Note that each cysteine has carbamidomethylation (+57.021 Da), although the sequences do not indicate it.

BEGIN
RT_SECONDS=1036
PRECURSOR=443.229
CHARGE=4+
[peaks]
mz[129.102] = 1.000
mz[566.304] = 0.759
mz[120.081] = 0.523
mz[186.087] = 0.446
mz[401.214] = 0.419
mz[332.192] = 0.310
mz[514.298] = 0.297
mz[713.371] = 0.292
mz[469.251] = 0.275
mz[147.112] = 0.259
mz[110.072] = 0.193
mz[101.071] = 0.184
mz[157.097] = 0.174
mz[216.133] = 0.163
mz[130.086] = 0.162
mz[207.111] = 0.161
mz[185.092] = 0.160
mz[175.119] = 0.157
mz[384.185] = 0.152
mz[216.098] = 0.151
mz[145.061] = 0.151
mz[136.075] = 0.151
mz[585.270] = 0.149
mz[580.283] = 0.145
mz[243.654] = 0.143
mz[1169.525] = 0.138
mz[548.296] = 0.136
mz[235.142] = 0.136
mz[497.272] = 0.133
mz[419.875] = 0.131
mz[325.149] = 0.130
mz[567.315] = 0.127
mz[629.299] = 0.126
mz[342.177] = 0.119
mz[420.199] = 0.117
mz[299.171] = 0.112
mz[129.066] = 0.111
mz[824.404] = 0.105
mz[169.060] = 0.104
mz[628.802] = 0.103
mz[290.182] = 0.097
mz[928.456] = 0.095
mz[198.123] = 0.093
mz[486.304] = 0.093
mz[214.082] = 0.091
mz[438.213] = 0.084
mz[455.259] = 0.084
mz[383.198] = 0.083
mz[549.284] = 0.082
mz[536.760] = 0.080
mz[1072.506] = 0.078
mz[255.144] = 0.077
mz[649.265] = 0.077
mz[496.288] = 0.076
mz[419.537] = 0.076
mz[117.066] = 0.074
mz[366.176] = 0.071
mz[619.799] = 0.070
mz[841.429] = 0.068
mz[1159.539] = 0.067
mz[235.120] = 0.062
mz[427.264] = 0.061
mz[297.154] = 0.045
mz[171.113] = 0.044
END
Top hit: SKGQLPSGSSQFPHGQK 99%
Modifications: none
Share of listed intensity explained: 76%
Protein match: Semenogelin-2 (SEMG2, Q02383)
Protein positions: 28-44
Organism: Homo sapiens
Observed mass: 1768.887 Da
Order taken from the database: S1-K2, G3-Q4, G8-S9, G15-Q16
Fragment annotation: 101.071 = Q immonium | 110.072 = H immonium | 117.066 = int SG-CO | 120.081 = F immonium | 129.102 = y1-H2O | 130.086 = y1-NH3 | 145.061 = int SG | 147.112 = y1 | 157.097 = int PS-CO | 185.092 = int PS | 186.087 = int GQ | 198.123 = b2-H2O | 216.098 = int SQ | 216.133 = b2 | 235.120 = int PH | 255.144 = b3-H2O | 299.171 = int GQL | 332.192 = y3 | 383.198 = b4-H2O | 384.185 = b4-NH3 | 401.214 = b4 | 419.537 = y12^3+ | 420.199 = int PHGQ | 427.264 = int KGQL | 469.251 = y4 | 486.304 = a5 | 496.288 = b5-H2O | 497.272 = b5-NH3 | 514.298 = b5 | 536.760 = y10^2+ | 566.304 = y5 | 580.283 = y11^2+ | 619.799 = y12-H2O^2+ | 628.802 = y12^2+ | 629.299 = y12^2+ isotope | 713.371 = y6 | 824.404 = y7-NH3 | 841.429 = y7 | 928.456 = y8 | 1072.506 = y10 | 1159.539 = y11

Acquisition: Sample source (organism): Homo sapiens. Sample conditions: material: ejaculated spermatozoa. The experiment used HCD for fragmentation.